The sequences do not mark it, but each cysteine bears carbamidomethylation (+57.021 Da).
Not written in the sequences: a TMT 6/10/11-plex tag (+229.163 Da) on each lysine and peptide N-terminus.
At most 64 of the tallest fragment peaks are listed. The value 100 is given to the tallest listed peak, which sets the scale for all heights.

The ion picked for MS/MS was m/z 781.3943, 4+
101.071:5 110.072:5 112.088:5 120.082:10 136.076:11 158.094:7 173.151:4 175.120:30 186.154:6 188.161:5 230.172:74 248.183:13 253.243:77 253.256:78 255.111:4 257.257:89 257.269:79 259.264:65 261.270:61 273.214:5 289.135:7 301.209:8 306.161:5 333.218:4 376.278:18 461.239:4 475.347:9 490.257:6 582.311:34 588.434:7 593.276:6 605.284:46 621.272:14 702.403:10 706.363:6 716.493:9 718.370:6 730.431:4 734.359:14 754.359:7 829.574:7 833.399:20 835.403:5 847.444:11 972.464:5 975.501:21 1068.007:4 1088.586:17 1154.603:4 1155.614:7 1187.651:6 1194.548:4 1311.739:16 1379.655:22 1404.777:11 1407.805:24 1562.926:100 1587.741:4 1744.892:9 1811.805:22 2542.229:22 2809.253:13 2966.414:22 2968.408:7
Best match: MEDIDRQFDTESDSLKGDLYMR (prob. 0.90)
Monoisotopic mass: 3121.5102 Da | Mass error: +12.1 ppm | Intensity explained: 28% | Stretches of unproven order: M1-E2, R6-D9, T10-D13, S14-K16, G17-D18, L19-Y20
Marked peaks: 175.120 y1 +R, 306.161 y2 +M, 582.311 y4 +LY, 754.359 y6 +GD, 1311.739 y9 +SLK, 490.257 b2 +ME, 605.284 b3 +D, 718.370 b4 +I, 833.399 b5 +D, 1379.655 b9, 1811.805 b13, 158.094 y1-NH3, 289.135 y2-NH3, 972.464 b6-NH3, 333.218 a1, 101.071 Imm-Q, 112.088 Imm-R-NH3, 120.082 Imm-F, 136.076 Imm-Y, 230.172 cleaved tag
Probable co-eluting peptide: ACCILQLVK [z=2] - 376.278 y1, 461.239 b2, 475.347 y2, 588.434 y3, 621.272 b3, 716.493 y4, 734.359 b4, 829.574 y5, 847.444 b5, 975.501 b6, 1088.586 b7, 1187.651 b8

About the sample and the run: The biological source of the sample is Mytilus galloprovincialis. Peptides were generated by digestion with trypsin. Acquisition instrument: LTQ Orbitrap Elite.